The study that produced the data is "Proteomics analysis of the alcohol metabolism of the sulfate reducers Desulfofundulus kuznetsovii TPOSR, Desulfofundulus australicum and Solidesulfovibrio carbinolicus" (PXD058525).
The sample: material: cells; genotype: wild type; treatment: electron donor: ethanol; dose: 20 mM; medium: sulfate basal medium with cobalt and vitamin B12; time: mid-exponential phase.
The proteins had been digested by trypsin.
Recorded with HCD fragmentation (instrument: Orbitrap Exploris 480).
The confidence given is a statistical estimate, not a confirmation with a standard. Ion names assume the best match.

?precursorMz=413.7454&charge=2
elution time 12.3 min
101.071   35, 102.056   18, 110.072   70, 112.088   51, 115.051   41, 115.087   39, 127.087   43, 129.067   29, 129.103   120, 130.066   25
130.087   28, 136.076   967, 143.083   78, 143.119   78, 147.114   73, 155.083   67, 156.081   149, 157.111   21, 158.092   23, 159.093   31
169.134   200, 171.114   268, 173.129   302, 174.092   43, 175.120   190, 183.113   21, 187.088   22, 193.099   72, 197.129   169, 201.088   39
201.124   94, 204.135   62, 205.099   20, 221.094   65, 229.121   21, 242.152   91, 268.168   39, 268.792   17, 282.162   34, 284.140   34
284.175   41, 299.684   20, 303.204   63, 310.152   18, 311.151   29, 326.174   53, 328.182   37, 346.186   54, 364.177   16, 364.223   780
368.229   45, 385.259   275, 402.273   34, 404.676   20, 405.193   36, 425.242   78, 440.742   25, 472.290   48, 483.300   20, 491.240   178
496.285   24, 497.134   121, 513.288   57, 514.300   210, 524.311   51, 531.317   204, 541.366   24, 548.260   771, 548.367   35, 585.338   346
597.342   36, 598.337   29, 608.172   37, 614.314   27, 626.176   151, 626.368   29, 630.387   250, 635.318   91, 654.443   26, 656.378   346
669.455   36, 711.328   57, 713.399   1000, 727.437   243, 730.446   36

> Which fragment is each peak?
175.120 y1 +R, 385.259 y3 +PL, 514.300 y4 +E, 585.338 y5 +A, 656.378 y6 +A, 713.399 y7 +G, 171.114 b2 +LG, 242.152 b3 +A, 157.111 y1-18, 158.092 y1-17, 368.229 y3-17, 143.119 a2, 102.056 immonium E, 112.088 immonium R-17

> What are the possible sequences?
LGAAEPLR
Est. probability: 99%
Probable co-eluting peptide: VPVEVVGK, charge 2, m/z 413.76; its peaks: 147.114 y1, 197.129 b2, 204.135 y2, 303.204 y3, 402.273 y4, 425.242 b4, 524.311 b5, 531.317 y5, 630.387 y6, 727.437 y7